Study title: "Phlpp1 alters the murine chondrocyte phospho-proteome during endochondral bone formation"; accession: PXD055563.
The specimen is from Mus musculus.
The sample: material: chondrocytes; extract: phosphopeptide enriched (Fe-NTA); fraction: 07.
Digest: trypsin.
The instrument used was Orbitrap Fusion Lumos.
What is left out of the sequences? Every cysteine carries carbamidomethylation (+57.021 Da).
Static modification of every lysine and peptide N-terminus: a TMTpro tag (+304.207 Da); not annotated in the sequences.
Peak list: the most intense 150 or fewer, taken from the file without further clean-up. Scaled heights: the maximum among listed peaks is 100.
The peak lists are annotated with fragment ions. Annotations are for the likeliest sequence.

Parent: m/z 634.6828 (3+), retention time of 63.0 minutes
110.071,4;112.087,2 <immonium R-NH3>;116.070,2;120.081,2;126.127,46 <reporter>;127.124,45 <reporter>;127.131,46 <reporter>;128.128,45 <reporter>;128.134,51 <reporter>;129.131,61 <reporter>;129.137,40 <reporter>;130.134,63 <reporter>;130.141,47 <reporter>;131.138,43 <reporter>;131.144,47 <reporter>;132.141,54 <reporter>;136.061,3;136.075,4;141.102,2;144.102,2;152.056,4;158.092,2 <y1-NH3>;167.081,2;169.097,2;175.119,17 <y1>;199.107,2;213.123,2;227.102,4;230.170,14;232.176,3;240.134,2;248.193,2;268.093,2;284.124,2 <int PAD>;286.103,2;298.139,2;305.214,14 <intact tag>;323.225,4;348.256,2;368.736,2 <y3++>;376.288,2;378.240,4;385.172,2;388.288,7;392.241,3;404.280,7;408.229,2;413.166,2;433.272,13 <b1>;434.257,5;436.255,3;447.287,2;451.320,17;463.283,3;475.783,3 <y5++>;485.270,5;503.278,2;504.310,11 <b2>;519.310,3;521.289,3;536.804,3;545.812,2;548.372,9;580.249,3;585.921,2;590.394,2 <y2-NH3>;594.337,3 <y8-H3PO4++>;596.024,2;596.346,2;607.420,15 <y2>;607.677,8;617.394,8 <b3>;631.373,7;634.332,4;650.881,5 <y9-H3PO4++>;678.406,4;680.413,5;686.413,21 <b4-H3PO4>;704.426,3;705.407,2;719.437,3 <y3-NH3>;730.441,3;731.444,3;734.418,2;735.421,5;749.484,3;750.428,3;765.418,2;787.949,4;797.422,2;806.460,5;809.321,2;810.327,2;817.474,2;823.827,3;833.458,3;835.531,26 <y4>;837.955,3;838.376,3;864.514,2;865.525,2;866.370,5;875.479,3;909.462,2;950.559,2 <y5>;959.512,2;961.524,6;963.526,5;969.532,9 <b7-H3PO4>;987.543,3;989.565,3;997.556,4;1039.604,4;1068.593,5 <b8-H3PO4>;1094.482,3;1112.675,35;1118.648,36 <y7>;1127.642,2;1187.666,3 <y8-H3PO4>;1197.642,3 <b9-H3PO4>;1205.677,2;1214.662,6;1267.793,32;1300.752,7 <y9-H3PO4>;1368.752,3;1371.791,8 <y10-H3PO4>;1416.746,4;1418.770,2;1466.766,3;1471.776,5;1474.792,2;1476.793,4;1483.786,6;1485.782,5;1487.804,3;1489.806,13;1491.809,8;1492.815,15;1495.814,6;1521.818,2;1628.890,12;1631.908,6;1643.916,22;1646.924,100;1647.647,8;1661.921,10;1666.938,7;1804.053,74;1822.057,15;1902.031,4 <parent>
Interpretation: QALS(ph)PADVEKR (prob. 99%)
Elemental formula: C67[13C]14H139N18[15N]4O27P
Calculated mass: 1901.0269 Da
Mass error: -0.2 ppm
Share of listed intensity explained: 53%
Protein: Homeobox protein MOX-2 (Meox2, P32443)
Position in protein: 151-161
Taxon: Mus musculus
Measured neutral mass: 1901.027 Da
Residues whose order the peaks leave open: P5-A6